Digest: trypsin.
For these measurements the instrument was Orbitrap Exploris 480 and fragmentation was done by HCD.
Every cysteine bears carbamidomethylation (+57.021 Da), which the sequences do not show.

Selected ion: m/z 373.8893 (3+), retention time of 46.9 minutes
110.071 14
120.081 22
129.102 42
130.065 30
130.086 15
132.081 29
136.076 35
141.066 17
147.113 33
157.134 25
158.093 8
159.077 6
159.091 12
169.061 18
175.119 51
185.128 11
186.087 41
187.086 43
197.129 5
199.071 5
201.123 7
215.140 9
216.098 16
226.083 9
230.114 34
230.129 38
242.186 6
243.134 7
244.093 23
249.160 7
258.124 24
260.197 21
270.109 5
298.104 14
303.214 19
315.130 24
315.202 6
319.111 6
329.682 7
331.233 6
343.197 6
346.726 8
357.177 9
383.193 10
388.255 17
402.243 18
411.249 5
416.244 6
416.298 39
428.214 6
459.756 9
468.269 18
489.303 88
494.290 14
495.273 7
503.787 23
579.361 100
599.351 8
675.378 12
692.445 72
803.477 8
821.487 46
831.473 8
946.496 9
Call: IANELYLKR
Chance of being right: 0.99
Monoisotopic mass: 1118.6448 Da
Precursor mass error: +1.1 ppm
Explained intensity: 42%
Cleavages seen: 8 of 8
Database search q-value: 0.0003
Residues the ladder does not order: none
Annotation:
y1 +R	175.12
y2 +K	303.21
y3 +L	416.30
y4 +Y	579.36
y5 +L	692.45
y5^2	346.73
y6 +E	821.49
y6^2	411.25
y7^2 +N	468.27
y8^2 +A	503.79
b2 +IA	185.13
b4 +NE	428.21
y1-17	158.09
y6-18	803.48
y6-18^2	402.24
y7-17^2	459.76
y8-17^2	495.27
a2	157.13
internal ANE	315.13
internal NEL	357.18
immonium Y	136.08